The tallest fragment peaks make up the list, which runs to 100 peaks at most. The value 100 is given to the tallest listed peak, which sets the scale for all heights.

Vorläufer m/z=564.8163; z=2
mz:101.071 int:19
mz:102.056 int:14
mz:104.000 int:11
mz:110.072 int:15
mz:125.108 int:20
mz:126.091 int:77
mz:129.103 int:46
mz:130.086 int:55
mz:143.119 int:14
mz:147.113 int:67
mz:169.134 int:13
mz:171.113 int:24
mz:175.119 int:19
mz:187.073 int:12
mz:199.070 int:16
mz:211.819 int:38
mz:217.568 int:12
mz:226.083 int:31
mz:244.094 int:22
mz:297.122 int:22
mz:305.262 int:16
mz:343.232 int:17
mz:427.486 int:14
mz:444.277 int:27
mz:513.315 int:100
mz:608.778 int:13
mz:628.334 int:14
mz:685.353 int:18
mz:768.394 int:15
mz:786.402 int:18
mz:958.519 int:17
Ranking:
- (ac)-KGQLTDTPVK, probability 40%
- something unlisted, probability 60%
Precursor neutral mass: 1127.618 Da
Identified fragments: {"y1": 147.113, "y3": 343.232, "y4": 444.277, "y9": 958.519, "b1": 171.113, "b6": 685.353, "b7": 786.402, "y1-H2O": 129.103, "y1-NH3": 130.086, "b7-H2O": 768.394, "a1": 143.119, "Imm-Q": 101.071}

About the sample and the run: Biological source: Cupriavidus necator H16. The sample: strain: Re2058/pCB113 (derived from H16); material: promoter pull-down eluate from crude protein extract; medium: mineral salts medium with canola oil and urea; treatment: promoter DNA pull-down. enzyme=trypsin. Acquisition was done on Q Exactive HF. Multiply charged fragments may be listed at their singly charged m/z, since the data were charge-deconvoluted.